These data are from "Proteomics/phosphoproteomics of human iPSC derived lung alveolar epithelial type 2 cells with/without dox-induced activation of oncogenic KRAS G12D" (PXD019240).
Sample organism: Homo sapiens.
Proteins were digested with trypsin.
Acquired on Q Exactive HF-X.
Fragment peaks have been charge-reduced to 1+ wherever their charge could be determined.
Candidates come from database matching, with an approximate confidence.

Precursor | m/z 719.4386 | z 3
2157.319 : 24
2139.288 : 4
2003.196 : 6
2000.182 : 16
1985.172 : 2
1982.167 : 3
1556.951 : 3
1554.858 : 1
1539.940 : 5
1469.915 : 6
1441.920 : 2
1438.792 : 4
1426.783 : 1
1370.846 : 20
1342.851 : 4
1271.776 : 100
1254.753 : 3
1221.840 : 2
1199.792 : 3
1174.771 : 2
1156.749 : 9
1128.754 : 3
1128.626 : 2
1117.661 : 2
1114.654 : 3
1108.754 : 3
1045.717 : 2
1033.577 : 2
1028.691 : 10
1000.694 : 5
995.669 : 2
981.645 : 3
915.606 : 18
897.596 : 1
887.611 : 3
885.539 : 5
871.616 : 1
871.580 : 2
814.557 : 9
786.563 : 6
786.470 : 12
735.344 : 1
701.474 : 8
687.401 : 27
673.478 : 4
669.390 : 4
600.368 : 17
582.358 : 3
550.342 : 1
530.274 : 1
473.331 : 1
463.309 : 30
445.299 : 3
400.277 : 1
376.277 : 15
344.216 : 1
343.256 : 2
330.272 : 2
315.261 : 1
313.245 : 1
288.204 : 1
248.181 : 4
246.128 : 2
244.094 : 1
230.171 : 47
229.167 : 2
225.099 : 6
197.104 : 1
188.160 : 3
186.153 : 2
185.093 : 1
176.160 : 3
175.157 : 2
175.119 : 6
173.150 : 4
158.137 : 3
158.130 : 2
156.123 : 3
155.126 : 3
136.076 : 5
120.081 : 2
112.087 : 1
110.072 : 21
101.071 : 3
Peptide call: [TMT6plex]-NK[TMT6plex]ITLQDVVSHSK[TMT6plex] (prob. 0.99)
Molecular formula: C87[13C]12H169N22[15N]3O27
Precursor mass error: +0.3 ppm
Share of listed intensity explained: 73%
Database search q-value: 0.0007
Species: Homo sapiens
Observed mass: 2155.294 Da
Order not shown by the fragments: none
Fragment matches: Imm-Q at 101.07 | Imm-H at 110.07 | int(SH-CO) at 197.10 | int(SH) at 225.10 | whole tag at 230.17 | int(QD) at 244.09 | b1 at 344.22 | y1 at 376.28 | y2-H2O at 445.30 | y2 at 463.31 | y3-H2O at 582.36 | y3 at 600.37 | y4-H2O at 669.39 | a2 at 673.48 | y4 at 687.40 | b2 at 701.47 | y5 at 786.47 | a3 at 786.56 | b3 at 814.56 | y6 at 885.54 | a4 at 887.61 | b4-H2O at 897.60 | b4 at 915.61 | a5 at 1000.69 | b5 at 1028.69 | y8 at 1128.63 | a6 at 1128.75 | b6 at 1156.75 | b7-NH3 at 1254.75 | b7 at 1271.78 | a8 at 1342.85 | b8 at 1370.85 | a9 at 1441.92 | b9 at 1469.92 | b10 at 1556.95